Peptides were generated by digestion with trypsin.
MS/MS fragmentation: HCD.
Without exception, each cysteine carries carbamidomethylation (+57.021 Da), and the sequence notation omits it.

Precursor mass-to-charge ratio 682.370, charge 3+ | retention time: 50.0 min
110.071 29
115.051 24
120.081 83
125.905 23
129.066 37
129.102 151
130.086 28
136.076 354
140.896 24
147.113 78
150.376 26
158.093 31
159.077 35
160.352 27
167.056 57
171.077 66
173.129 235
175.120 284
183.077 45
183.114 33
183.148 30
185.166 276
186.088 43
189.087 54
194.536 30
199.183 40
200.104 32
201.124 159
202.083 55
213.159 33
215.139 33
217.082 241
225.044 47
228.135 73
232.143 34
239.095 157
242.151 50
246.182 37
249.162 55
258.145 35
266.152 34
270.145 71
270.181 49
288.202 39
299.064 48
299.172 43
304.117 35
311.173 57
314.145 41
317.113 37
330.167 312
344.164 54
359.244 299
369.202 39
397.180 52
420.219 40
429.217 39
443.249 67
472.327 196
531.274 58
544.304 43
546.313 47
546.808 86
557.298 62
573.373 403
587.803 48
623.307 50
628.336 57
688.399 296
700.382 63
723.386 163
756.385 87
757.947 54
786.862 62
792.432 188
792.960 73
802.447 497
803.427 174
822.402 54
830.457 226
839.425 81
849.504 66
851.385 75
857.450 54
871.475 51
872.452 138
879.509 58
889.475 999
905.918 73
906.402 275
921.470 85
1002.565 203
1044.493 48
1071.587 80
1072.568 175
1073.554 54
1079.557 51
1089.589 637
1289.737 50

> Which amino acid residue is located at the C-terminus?
R, that is, arginine.

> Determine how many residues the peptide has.
It contains 19 residues.

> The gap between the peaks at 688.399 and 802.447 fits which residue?
The spacing comes out at 114.048. That corresponds to asparagine (N), residue mass 114.043.

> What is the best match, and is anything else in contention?
1. TDILNAQTVSLSNDTIAIR (almost certain, 99%)

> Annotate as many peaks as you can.
175.120 -> y1+ | 288.202 -> y2+ | 359.244 -> y3+ | 472.327 -> y4+ | 573.373 -> y5+ | 688.399 -> y6+ | 802.447 -> y7+ | 889.475 -> y8+ | 1002.565 -> y9+ | 1089.589 -> y10+ | 217.082 -> b2+ | 330.167 -> b3+ | 443.249 -> b4+ | 557.298 -> b5+ | 628.336 -> b6+ | 756.385 -> b7+ | 857.450 -> b8+ | 158.093 -> y1-NH3+ | 871.475 -> y8-H2O+ | 872.452 -> y8-NH3+ | 1071.587 -> y10-H2O+ | 1072.568 -> y10-NH3+ | 700.382 -> y13-H2O++ | 839.425 -> b8-H2O+ | 189.087 -> a2+ | 173.129 -> TV-CO internal | 183.114 -> TV-H2O internal | 186.088 -> NA internal | 200.104 -> AQ internal | 201.124 -> TV internal | 202.083 -> SN internal | 215.139 -> TI internal | 228.135 -> LN internal | 299.172 -> LNA internal | 314.145 -> NAQ internal | 317.113 -> SND internal

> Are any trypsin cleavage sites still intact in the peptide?
It has none.

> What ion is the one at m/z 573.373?
The m/z 573.373 peak is y5+, meaning the last 5 residues (TIAIR), charge 1+.

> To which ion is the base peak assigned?
Ion: y8+. m/z: 889.475. Corresponds to the last 8 residues (SNDTIAIR), charge 1+.

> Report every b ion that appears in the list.
b2, b3, b4, b5, b6, b7 and b8.